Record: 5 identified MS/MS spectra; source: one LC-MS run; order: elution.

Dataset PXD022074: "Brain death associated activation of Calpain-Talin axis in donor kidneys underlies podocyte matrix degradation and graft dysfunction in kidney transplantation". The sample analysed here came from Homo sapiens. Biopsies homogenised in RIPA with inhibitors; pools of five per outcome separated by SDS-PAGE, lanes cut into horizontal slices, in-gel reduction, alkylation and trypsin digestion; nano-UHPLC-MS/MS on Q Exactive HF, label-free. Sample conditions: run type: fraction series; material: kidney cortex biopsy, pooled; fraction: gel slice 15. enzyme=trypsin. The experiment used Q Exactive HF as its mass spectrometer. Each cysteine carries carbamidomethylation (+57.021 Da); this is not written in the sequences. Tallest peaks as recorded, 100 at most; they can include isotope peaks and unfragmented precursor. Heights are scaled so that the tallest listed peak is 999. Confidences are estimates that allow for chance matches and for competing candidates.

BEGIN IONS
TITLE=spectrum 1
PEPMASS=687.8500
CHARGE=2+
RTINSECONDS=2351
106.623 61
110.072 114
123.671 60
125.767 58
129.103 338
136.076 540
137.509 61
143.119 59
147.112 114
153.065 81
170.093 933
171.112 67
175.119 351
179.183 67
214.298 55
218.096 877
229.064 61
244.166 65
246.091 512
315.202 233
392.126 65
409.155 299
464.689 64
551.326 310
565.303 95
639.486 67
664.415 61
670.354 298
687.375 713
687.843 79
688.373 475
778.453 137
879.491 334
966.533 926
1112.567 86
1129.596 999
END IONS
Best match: NMYSTNIFTKR
Confidence: 90%
Next best: none in contention
Mass error: +6.7 ppm
Intensity explained: 59%
Cleavages seen: 7 of 10
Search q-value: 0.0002
Source protein: Arylsulfatase B (ARSB, P15848)
Protein positions: 208-218
Residues whose order the peaks leave open: N1-M2, F8-K10
Fragment assignments:
- imm. Y, 136.076
- y1, 175.119
- a2, 218.096
- b2-NH3, 229.064
- b2, 246.091
- b3-NH3, 392.126
- b3, 409.155
- y4, 551.326
- y9++, 565.303
- y5, 664.415
- prec++, 687.843
- y6, 778.453
- y7, 879.491
- y8, 966.533
- y9-NH3, 1112.567
- y9, 1129.596

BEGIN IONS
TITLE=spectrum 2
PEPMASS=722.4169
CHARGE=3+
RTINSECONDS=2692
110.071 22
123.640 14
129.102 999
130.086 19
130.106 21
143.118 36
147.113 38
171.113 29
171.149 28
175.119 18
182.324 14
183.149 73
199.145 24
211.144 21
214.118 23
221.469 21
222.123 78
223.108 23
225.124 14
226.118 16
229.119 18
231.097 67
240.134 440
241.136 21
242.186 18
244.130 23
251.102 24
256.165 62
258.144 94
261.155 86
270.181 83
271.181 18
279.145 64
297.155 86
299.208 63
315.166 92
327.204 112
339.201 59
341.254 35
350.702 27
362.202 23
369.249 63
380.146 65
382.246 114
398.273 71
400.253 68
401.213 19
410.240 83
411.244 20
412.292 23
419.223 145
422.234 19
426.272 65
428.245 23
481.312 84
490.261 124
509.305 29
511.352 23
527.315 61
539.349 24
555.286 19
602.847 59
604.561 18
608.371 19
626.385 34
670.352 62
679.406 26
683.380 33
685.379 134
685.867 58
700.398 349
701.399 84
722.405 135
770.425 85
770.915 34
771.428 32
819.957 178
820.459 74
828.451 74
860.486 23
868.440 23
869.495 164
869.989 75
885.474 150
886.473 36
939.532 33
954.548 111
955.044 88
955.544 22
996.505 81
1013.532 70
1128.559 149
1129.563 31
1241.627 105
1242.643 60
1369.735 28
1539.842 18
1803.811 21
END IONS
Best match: EKGIVVGIKLDQGGAPLAGTNK
Confidence: 99%
Next best: none in contention
Mass error: +3.4 ppm
Intensity explained: 77%
Cleavages seen: 16 of 21
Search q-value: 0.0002
Source protein: Fructose-bisphosphate aldolase B (ALDOB, P05062)
Protein positions: 100-121
Residues whose order the peaks leave open: E1-K2, G7-I8, K9-L10, G14-A15, P16-L17
Fragment assignments:
- y1-H2O, 129.102
- y1-NH3, 130.086
- y1-H2O M+1, 130.106
- internal GI-CO, 143.118
- y1, 147.113
- internal GI, 171.113
- internal VV-CO, 171.149
- internal PL-CO, 183.149
- internal VV, 199.145
- internal PL, 211.144
- internal GAP, 226.118
- internal LD, 229.119
- b2-H2O, 240.134
- b2-H2O M+1, 241.136
- internal IK, 242.186
- y2-NH3, 244.130
- internal VVG, 256.165
- b2, 258.144
- y2, 261.155
- internal GIV, 270.181
- internal GIV M+1, 271.181
- b3-H2O, 297.155
- internal KGI, 299.208
- b3, 315.166
- internal GAPL, 339.201
- y7++, 350.702
- y3, 362.202
- internal GIVV, 369.249
- internal KGIV, 398.273
- a4, 400.253
- y4-H2O, 401.213
- b4-H2O, 410.240
- b4-H2O M+1, 411.244
- internal GIKL, 412.292
- y4, 419.223
- b4, 428.245
- y5, 490.261
- b5-H2O, 509.305
- b5, 527.315
- b6-H2O, 608.371
- b6, 626.385
- y14++, 685.379
- y7, 700.398
- y7 M+1, 701.399
- y16++, 770.425
- y17++, 819.957
- y17++ M+1, 820.459
- y9, 828.451
- y18-H2O++, 860.486
- y10-NH3, 868.440
- y18++, 869.495
- y18++ M+1, 869.989
- y10, 885.474
- y10 M+1, 886.473
- y20++, 954.548
- y20++ M+1, 955.044
- y20++ M+2, 955.544
- y11-NH3, 996.505
- y11, 1013.532
- y12, 1128.559
- y12 M+1, 1129.563
- y14, 1369.735
- y16, 1539.842

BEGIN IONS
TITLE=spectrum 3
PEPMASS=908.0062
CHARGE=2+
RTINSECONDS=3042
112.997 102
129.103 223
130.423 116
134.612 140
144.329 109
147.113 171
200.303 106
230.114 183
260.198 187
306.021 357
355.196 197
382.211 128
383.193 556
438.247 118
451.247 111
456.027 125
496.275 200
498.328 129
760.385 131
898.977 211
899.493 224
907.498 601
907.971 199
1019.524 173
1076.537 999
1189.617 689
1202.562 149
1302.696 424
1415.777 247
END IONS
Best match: QTGLLLLGMKENQELK
Confidence: 99%
Next best: none in contention
Mass error: +0.4 ppm
Intensity explained: 62%
Cleavages seen: 9 of 15
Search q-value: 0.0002
Source protein: Peroxisomal sarcosine oxidase (PIPOX, Q9P0Z9)
Protein positions: 89-104
Residues whose order the peaks leave open: Q1-T2, G3-L4, M9-K10, E11-E14
Fragment assignments:
- y1-H2O, 129.103
- y1, 147.113
- b2, 230.114
- y2, 260.198
- b4-H2O, 382.211
- b4-NH3, 383.193
- b5-NH3, 496.275
- y6, 760.385
- prec-NH3++, 899.493
- y8, 1019.524
- y9, 1076.537
- y10, 1189.617
- y11, 1302.696
- y12, 1415.777

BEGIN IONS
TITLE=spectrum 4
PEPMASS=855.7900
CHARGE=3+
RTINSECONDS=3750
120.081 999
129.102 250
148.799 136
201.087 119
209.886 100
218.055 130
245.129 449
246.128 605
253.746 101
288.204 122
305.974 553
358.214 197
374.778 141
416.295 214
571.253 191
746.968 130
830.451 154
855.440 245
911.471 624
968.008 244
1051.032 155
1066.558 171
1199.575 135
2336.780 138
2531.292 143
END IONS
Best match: CLPFIIGCNPTILHVHELYIR
Confidence: 90%
Next best: none in contention
Mass error: +3.3 ppm
Intensity explained: 52%
Cleavages seen: 5 of 20
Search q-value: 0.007
Source protein: Branched-chain alpha-ketoacid dehydrogenase kinase (BCKDK, O14874)
Protein positions: 111-131
Residues whose order the peaks leave open: C1-I5, G7-L13, H14-V15, H16-Y19, I20-R21
Fragment assignments:
- imm. F, 120.081
- internal PF, 245.129
- a2, 246.128
- y2, 288.204
- y6, 830.451
- y15++, 911.471
- y16++, 968.008
- y8, 1066.558

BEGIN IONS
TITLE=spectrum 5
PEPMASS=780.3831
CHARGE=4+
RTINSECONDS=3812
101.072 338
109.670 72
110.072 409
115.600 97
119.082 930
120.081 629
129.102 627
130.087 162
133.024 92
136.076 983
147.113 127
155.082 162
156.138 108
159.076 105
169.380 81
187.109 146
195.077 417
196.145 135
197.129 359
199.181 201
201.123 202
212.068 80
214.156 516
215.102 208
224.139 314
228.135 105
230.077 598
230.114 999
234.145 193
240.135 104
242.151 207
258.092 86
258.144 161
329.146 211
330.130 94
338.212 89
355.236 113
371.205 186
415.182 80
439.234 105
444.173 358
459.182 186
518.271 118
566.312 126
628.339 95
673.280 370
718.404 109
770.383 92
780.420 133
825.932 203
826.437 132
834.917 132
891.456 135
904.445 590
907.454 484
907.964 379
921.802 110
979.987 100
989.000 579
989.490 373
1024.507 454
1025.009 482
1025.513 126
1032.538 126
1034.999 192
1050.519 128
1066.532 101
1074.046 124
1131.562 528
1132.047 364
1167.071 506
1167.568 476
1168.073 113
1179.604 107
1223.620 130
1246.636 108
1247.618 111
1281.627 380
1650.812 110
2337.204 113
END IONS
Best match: TQNDVDIADVAYYFEKDVKGESLFHSK
Confidence: 99%
Next best: none in contention
Mass error: +3.3 ppm
Intensity explained: 64%
Cleavages seen: 19 of 26
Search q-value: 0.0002
Source protein: Epithelial cell adhesion molecule (EPCAM, P16422)
Protein positions: 203-229
Residues whose order the peaks leave open: T1-Q2, N3-D4, V5-D6, F14-K16, G20-E21, S22-L23
Fragment assignments:
- imm. Q, 101.072
- imm. H, 110.072
- imm. F, 120.081
- y1-H2O, 129.102
- y1-NH3, 130.087
- imm. Y, 136.076
- y1, 147.113
- internal DV-CO, 187.109
- internal SL, 201.123
- internal DV, 215.102
- internal ND, 230.077
- b2, 230.114
- y2, 234.145
- y6+++, 240.135
- internal EK, 258.144
- internal NDV, 329.146
- internal DVD, 330.130
- y3, 371.205
- internal DIAD, 415.182
- internal NDVD, 444.173
- b4, 459.182
- y4, 518.271
- y10++, 566.312
- b6, 673.280
- y14++, 825.932
- y14++ M+1, 826.437
- y8, 904.445
- y15++, 907.454
- y16-H2O++, 979.987
- y16++, 989.000
- y17++, 1024.507
- y17++ M+1, 1025.009
- y17++ M+2, 1025.513
- y9, 1032.538
- b18-H2O++, 1034.999
- y18++, 1074.046
- y19++, 1131.562
- y20++, 1167.071
- y20++ M+1, 1167.568
- y20++ M+2, 1168.073
- y21++, 1223.620
- y11, 1246.636